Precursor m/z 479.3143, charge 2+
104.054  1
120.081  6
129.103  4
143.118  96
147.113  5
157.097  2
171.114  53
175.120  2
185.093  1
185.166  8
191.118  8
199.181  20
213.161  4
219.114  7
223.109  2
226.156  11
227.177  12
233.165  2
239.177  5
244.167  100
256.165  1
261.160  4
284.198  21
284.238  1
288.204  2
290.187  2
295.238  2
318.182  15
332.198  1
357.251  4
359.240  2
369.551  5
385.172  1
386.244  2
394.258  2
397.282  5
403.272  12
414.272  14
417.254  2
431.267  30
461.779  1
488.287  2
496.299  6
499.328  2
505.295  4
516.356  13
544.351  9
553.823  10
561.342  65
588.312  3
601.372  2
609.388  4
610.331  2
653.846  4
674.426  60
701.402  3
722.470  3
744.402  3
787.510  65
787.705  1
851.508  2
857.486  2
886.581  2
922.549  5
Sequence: AVILFGIPK
Chance of being right: 99%
Modifications: none | Formula: C48H80N10O10 | Calculated mass: 956.6059 Da | Share of listed intensity explained: 84% | Backbone bonds with an ion: 8 of 8 | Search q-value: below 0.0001 | Protein match: Delta-aminolevulinic acid dehydratase (hemB, Q72DS3) | Organism: Nitratidesulfovibrio vulgaris | Residues the ladder does not order: none
Assignments:
104.054  1 = ?
120.081  6 = Imm-F
129.103  4 = y1-H2O
143.118  96 = a2
147.113  5 = y1
157.097  2 = ?
171.114  53 = b2
175.120  2 = ?
185.093  1 = ?
185.166  8 = int VI-CO
191.118  8 = ?
199.181  20 = int IL-CO
213.161  4 = int VI
219.114  7 = ?
223.109  2 = ?
226.156  11 = y2-H2O
227.177  12 = int IL
233.165  2 = int LF-CO
239.177  5 = ?
244.167  100 = y2
256.165  1 = ?
261.160  4 = int LF
284.198  21 = b3
284.238  1 = ?
288.204  2 = ?
290.187  2 = ?
295.238  2 = ?
318.182  15 = int LFG
332.198  1 = ?
357.251  4 = y3
359.240  2 = ?
369.551  5 = ?
385.172  1 = ?
386.244  2 = ?
394.258  2 = y7++
397.282  5 = b4
403.272  12 = ?
414.272  14 = y4
417.254  2 = ?
431.267  30 = int ILFG
461.779  1 = ?
488.287  2 = ?
496.299  6 = ?
499.328  2 = ?
505.295  4 = ?
516.356  13 = a5
544.351  9 = b5
553.823  10 = ?
561.342  65 = y5
588.312  3 = ?
601.372  2 = b6
609.388  4 = ?
610.331  2 = ?
653.846  4 = ?
674.426  60 = y6
701.402  3 = ?
722.470  3 = ?
744.402  3 = ?
787.510  65 = y7
787.705  1 = ?
851.508  2 = ?
857.486  2 = ?
886.581  2 = y8
922.549  5 = ?
Likely also present: AFLPSAELLHAIR (3+, m/z 479.95): y1 175.120, b2 219.114, y2 288.204, b3 332.198, y3 359.240, y4 496.299, y5 609.388, y6 722.470, y7 851.508, y8 922.549

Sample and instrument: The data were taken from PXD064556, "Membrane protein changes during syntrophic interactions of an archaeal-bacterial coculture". Species listed for the study: Nitratidesulfovibrio vulgaris str. Hildenborough and Methanococcus maripaludis S2. Recorded for this sample: material: whole cells; medium: CCMA medium, anaerobic, 37 °C; time: stationary phase. The peptides result from digestion with trypsin. Instrument: Orbitrap Exploris 480, HCD.